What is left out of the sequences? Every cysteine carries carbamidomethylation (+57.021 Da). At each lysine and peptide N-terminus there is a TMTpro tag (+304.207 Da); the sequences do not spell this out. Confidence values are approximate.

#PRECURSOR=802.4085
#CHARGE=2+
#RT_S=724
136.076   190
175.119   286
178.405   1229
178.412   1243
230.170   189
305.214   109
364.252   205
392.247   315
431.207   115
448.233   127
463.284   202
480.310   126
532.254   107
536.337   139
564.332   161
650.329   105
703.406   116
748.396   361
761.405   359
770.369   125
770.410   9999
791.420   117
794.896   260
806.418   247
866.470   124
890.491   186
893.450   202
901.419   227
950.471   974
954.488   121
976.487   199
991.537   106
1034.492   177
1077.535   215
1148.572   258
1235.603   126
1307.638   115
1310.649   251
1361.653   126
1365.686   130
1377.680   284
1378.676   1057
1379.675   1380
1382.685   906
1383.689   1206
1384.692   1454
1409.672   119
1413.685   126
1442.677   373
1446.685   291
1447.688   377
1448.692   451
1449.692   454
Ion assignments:
| m/z | ion |
|---|---|
| 175.12 | y1 |
| 448.23 | y3 |
| 650.33 | y5 |
| 806.42 | y7 |
| 893.45 | y8 |
| 392.25 | b1 |
| 463.28 | b2 |
| 564.33 | b3 |
| 954.49 | b7 |
| 431.21 | y3-NH3 |
| 532.25 | y4-NH3 |
| 976.49 | y9-CH4SO |
| 1077.54 | y10-CH4SO |
| 1148.57 | y11-CH4SO |
| 791.42 | b6-CH4SO |
| 890.49 | b7-CH4SO |
| 991.54 | b8-CH4SO |
| 364.25 | a1 |
| 536.34 | a3 |
| 770.41 | prec-CH4SO^2+ |
| 305.21 | tag ion |
Proposed sequence: SATM(+15.99)SGVTTCLR
Reliability: highly likely
Chemical formula: C58[13C]7H115N17[15N]2O23S2
Monoisotopic mass: 1602.8030 Da
Precursor mass error: -0.4 ppm
Bonds covered: 8 of 11
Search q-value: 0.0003
Neutral mass: 1602.802 Da

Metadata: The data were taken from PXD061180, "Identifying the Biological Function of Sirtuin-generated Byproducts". Sample from Homo sapiens. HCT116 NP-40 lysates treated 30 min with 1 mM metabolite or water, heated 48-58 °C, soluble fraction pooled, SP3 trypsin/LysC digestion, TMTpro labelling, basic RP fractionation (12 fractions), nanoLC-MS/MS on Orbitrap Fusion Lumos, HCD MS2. The sample: strain: HCT116; material: cell lysate; extract: soluble fraction after 48-58 °C heat gradient; multiplexed treatments: water control, O-acetyl-ADP-ribose, ADP-ribose, nicotinamide, NAD, AMP (1 mM each). Proteins were subjected to digestion with trypsin. Fragmentation by HCD; spectra measured on Orbitrap Fusion Lumos.